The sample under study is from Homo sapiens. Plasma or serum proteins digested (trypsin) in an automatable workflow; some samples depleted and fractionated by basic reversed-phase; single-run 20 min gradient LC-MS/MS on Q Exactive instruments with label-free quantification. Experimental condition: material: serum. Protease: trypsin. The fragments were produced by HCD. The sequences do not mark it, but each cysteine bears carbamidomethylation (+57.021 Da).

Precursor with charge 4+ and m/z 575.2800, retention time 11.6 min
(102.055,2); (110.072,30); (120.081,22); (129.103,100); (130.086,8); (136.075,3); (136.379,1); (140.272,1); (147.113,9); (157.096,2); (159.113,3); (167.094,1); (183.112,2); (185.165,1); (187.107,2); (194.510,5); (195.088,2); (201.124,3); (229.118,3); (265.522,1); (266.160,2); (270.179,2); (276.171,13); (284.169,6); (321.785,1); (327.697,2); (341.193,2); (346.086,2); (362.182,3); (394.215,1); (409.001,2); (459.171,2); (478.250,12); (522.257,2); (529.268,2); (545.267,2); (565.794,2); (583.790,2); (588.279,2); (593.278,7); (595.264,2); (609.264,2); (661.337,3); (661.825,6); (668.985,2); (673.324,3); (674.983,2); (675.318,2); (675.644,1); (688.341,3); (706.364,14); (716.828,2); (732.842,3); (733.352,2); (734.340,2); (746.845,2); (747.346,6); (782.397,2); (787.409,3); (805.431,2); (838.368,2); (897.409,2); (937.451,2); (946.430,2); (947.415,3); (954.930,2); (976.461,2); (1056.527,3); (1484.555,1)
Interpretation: FKLDDDLEHQGGHVLDHGHK at M+1
Confidence in the match: 90%
Modified residues: none; Elemental formula: C100H149N31O32; Calculated monoisotopic mass: 2296.0985 Da; Explained intensity: 77%; Cleavages seen: 13 of 19; Protein: Kininogen-1 (KNG1, P01042); Residues: 477-496; Measured neutral mass: 2297.091 Da (M+1 peak); Stretches of unproven order: F1-K2, L7-E8, H9-Q10, G11-H13
Marked peaks: 129.103: y(1)-H2O; 110.072: imm. H; 120.081: imm. F; 706.364: y(6); 276.171: b(2); 478.250: y(4); 147.113: y(1); 130.086: y(1)-NH3; 593.278: y(5); 284.169: y(2); 747.346: b(13)^2+ 13C; 229.118: internal LD; 201.124: internal LD-CO; 661.337: y(12)^2+; 1056.527: y(10); 346.086: internal DDD; 954.930: y(17)^2+; 805.431: y(7); 583.790: y(11)-H2O^2+; 341.193: y(3); 946.430: y(17)-NH3^2+; 266.160: y(2)-H2O; 195.088: internal GH; 459.171: internal LDDD; 782.397: y(14)^2+; 897.409: y(16)^2+; 976.461: b(8); 734.340: b(6); 102.055: imm. E; 746.845: b(13)^2+; 167.094: internal GH-CO; 394.215: y(7)-H2O^2+